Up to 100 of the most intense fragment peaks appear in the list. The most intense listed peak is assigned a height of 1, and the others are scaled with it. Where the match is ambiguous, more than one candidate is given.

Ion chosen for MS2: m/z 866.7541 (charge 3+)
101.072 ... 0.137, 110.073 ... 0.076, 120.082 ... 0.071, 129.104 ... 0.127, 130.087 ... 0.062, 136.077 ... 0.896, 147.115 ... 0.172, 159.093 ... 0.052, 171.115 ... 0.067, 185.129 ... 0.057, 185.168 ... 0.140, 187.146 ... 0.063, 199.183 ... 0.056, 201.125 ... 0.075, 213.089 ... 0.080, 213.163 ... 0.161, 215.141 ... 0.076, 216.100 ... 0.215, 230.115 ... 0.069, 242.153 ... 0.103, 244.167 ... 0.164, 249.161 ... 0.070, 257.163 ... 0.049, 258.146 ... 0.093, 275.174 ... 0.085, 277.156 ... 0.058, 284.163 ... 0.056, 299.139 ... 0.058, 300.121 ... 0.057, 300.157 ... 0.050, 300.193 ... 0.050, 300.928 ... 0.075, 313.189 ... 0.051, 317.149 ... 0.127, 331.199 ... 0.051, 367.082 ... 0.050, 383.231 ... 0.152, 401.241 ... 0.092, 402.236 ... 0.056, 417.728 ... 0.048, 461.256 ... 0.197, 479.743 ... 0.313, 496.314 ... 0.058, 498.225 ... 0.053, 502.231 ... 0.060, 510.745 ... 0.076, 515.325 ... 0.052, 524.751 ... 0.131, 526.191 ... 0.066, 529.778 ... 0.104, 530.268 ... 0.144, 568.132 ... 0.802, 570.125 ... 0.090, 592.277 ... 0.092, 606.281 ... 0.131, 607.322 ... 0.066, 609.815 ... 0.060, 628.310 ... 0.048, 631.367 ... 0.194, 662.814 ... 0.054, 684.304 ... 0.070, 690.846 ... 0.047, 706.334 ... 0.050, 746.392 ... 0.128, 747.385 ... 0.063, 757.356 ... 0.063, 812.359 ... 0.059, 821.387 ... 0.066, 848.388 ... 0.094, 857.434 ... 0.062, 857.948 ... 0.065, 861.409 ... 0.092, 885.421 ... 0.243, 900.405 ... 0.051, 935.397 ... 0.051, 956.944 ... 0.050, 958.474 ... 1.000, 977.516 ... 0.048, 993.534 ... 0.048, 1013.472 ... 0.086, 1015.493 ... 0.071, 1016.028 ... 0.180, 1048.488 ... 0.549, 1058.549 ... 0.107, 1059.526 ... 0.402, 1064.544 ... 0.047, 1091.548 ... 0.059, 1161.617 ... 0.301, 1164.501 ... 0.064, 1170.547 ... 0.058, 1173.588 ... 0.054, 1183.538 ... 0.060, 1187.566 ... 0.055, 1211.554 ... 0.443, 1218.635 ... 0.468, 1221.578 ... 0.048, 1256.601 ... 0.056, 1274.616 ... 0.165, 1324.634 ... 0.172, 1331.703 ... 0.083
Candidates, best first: {"ITEHFEQYYLSQTPDDGLWQK": "99%"}
Chemical formula: C119H168N28O38
Error: +12.7 ppm
Intensity explained: 60%
Bonds covered: 16 of 20
Observed mass: 2597.240 Da
Stretches of unproven order: I1-T2, E3-F5, G17-L18
Peak annotations:
  101.072 Q immonium
  110.073 H immonium
  120.082 F immonium
  129.104 y1-H2O
  130.087 y1-NH3
  136.077 Y immonium
  147.115 y1
  159.093 W immonium
  171.115 internal GL
  187.146 a2
  201.125 internal LS
  213.089 internal PD
  215.141 b2
  216.100 internal SQ
  230.115 internal QT
  249.161 internal YL-CO
  257.163 y2-H2O
  258.146 y2-NH3
  275.174 y2
  277.156 internal YL
  299.139 internal SQT-H2O
  317.149 internal SQT
  461.256 y3
  479.743 y8 2+
  498.225 internal PDDGL
  524.751 b8 2+
  530.268 y9 2+
  606.281 b9 2+
  628.310 b5
  631.367 y5
  662.814 b10 2+
  684.304 internal PDDGLW
  706.334 b11 2+
  746.392 y6
  757.356 b6
  857.434 y14 2+
  861.409 y7
  885.421 b7
  958.474 y8
  1048.488 b8
  1059.526 y9
  1170.547 y10-NH3
  1183.538 y19-H2O 2+
  1187.566 y10
  1211.554 b9
  1256.601 y11-H2O
  1274.616 y11
  1324.634 b10

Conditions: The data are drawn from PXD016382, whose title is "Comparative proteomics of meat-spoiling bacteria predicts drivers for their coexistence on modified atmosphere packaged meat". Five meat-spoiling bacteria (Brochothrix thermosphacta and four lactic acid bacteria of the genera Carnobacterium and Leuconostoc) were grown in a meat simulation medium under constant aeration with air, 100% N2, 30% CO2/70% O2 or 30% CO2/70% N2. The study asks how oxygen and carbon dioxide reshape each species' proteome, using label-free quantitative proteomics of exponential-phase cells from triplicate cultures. Sample details: material: bacterial cells; medium: meat simulation medium; time: exponential growth phase. Protease used: trypsin. Note that the data were acquired on Q Exactive HF-X with HCD fragmentation.